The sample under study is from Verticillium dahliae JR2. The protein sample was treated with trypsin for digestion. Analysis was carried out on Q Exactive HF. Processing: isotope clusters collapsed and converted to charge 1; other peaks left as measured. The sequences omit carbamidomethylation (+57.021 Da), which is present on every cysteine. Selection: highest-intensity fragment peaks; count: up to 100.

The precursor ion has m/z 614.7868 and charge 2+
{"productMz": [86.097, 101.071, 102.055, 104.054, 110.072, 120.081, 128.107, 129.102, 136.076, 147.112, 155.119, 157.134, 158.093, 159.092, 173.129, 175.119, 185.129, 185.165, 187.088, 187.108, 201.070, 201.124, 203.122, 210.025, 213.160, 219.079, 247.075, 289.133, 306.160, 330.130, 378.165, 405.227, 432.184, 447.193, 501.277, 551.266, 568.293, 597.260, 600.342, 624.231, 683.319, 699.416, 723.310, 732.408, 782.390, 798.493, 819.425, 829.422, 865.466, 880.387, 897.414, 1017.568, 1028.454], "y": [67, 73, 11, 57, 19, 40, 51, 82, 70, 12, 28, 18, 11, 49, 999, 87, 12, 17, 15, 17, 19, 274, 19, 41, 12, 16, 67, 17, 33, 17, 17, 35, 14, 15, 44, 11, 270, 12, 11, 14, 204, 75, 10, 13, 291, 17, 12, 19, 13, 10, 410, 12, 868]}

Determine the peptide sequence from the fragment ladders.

Since the precursor at m/z 614.7868 has charge 2+, its neutral mass is 1227.559 Da.

y ladder, read from the C-terminal end, beginning with water plus a proton (19.018):
y1 175.119: +156.101 = R
y2 306.160: +131.041 = M
y3 405.227: +99.067 = V
y4 568.293: +163.066 = Y
y5 683.319: +115.026 = D
y6 782.390: +99.071 = V
y7 897.414: +115.024 = D
y8 1028.454: +131.040 = M
Whole peptide (MH+) minus the last y ion: 200.11 = possibly L/I + S, or T + V

b ions in order from the N-terminus, measured from a proton (1.007):
b2 201.124: +200.117 = possibly L/I + S, or T + V
b4 447.193: +246.069 = possibly D + M

That gives <200.117>MDVDYVMR; these steps do not settle the rest.

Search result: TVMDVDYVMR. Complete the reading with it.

200.117 = TV (calculated 200.116)
The peptide's calculated mass is 1227.563 Da.

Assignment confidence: firm
Explained peaks: 104.054 -> imm. M, 136.076 -> imm. Y, 158.093 -> y1-NH3, 173.129 -> a2, 175.119 -> y1, 201.124 -> b2, 219.079 -> int(MD-CO), 247.075 -> int(MD), 289.133 -> y2-NH3, 306.160 -> y2, 330.130 -> int(DVD), 378.165 -> int(VDY), 405.227 -> y3, 447.193 -> b4, 551.266 -> y4-NH3, 568.293 -> y4, 683.319 -> y5, 782.390 -> y6, 880.387 -> y7-NH3, 897.414 -> y7, 1028.454 -> y8